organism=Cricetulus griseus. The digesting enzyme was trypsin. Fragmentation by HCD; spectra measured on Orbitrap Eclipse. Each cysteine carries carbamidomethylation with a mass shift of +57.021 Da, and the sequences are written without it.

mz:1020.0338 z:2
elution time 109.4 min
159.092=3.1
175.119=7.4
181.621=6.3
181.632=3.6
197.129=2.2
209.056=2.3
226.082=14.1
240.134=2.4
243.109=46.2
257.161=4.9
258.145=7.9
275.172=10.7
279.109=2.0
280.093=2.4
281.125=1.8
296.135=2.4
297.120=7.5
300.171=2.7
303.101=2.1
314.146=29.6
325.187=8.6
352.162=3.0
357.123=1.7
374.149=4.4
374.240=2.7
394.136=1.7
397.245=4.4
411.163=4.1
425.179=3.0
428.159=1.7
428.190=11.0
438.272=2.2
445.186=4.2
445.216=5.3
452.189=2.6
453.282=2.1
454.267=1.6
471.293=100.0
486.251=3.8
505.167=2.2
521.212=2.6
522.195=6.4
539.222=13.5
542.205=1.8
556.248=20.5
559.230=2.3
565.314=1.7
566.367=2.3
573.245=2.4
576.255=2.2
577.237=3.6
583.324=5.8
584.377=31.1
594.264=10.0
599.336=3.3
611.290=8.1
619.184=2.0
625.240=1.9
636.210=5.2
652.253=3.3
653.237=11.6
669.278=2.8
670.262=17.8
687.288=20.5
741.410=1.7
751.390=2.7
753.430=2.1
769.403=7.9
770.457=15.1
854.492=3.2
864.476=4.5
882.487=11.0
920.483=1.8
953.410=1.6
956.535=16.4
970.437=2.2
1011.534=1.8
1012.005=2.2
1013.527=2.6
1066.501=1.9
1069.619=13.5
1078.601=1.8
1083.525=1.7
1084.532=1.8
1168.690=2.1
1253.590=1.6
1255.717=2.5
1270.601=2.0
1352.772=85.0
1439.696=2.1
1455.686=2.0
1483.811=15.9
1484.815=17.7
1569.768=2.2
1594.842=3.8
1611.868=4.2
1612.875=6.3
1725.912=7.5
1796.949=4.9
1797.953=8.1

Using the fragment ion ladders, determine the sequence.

Precursor neutral mass is 2038.053 Da (m/z 1020.0338, charge state 2+).

y series | from C-terminus | start H2O + H+ (19.018):
y2 275.172: +256.154 = a gap that could be K + Q
y3 374.240: +99.068 = V
y4 471.293: +97.053 = P
y5 584.377: +113.084 = L/I
y6 770.457: +186.080 = W
y7 956.535: +186.078 = W
y8 1069.619: +113.084 = L/I
y9 1168.690: +99.071 = V
y10 1255.717: +87.027 = S
y11 1352.772: +97.055 = P
y12 1483.811: +131.039 = M
y13 1611.868: +128.057 = Q
y14 1725.912: +114.044 = N
y15 1796.949: +71.037 = A
Mass difference, last y ion to MH+: 242.11 = a gap that could be E + L/I, or N + Q

The b series goes from the N-terminus, and its starting value is a proton (1.007):
b2 243.109: +242.102 = a gap that could be N + Q
b3 314.146: +71.037 = A
b4 428.190: +114.044 = N
b5 556.248: +128.058 = Q
b6 687.288: +131.040 = M
b 970.437: +283.149 = a gap that could be P + W
b 1083.525: +113.088 = L/I
b 1455.686: +372.161 = a mass that would fit W + W

So far the sequence reads [242.102]ANQMPSVLWWLPV[256.154], with masses in place of the unread parts. L stands for leucine or isoleucine, which have the same mass.

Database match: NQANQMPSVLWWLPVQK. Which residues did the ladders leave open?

NQ accounts for the 242.102 gap (calc. 242.102).
QK accounts for the 256.154 gap (calc. 256.154).
The peptide's calculated mass is 2038.046 Da.

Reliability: firm
Peak assignments:
y2	275.17
y3	374.24
y4	471.29
y5	584.38
y6	770.46
y7	956.54
y8	1069.62
y9	1168.69
y10	1255.72
y11	1352.77
y12	1483.81
y13	1611.87
y14	1725.91
y15	1796.95
b2	243.11
b3	314.15
b4	428.19
b5	556.25
b6	687.29
b9	970.44
b10	1083.53
b12	1455.69
y2-H2O	257.16
y2-NH3	258.15
y4-H2O	453.28
y4-NH3	454.27
y6-NH3	753.43
y13-NH3	1594.84
b2-NH3	226.08
b3-H2O	296.14
b3-NH3	297.12
b4-NH3	411.16
b5-NH3	539.22
b6-H2O	669.28
b6-NH3	670.26
b9-NH3	953.41
b10-NH3	1066.50
internal-PV	197.13
internal-LW	300.17
internal-PVQ	325.19
internal-NQM	374.15
internal-PSVL	397.25
internal-LPVQ	438.27
internal-ANQM	445.19
internal-LWW	486.25
internal-PSVLW	583.32
internal-LWWL	599.34
internal-PSVLWW	769.40
imm(W)	159.09
b10 isotope	1084.53
y12 isotope	1484.82
y13 isotope	1612.88
y15 isotope	1797.95